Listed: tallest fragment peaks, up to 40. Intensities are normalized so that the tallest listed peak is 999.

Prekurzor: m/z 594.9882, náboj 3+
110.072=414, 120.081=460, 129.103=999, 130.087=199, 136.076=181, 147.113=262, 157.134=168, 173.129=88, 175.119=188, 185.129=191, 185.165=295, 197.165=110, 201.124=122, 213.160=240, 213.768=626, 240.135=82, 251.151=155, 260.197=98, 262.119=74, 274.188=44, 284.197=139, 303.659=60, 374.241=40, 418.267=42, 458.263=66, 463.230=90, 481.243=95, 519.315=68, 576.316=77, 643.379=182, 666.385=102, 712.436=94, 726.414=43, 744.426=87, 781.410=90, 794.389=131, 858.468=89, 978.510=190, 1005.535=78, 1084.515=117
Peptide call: KLSEKLDSTDFTGTIK
Probability: 0.99
Mods: none | Chemical formula: C78H131N19O28 | Error: +0.9 ppm | Bonds covered: 8 of 15 | Species: Homo sapiens | Observed mass: 1781.943 Da
Peak labels:
immonium F: 120.081
y1-H2O: 129.103
y1-NH3: 130.087
y1: 147.113
y4-NH3²⁺: 201.124
y2: 260.197
y4: 418.267
b4: 458.263
y5: 519.315
y6: 666.385
y7: 781.410
y10: 1084.515
Another precursor seems to contribute: IAFNTPTAVQK (2+, m/z 595.33): b2 185.129, y3 374.241, y6 643.379, y7 744.426, y8 858.468, y9 1005.535

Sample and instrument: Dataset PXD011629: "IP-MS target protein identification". Conditions of this sample: material: SDS-PAGE gel band of immunoprecipitate; treatment: immunoprecipitation with monoclonal antibody; extract: antibody pull-down, in-gel digest. The protease here was trypsin. Spectra were acquired by HCD fragmentation.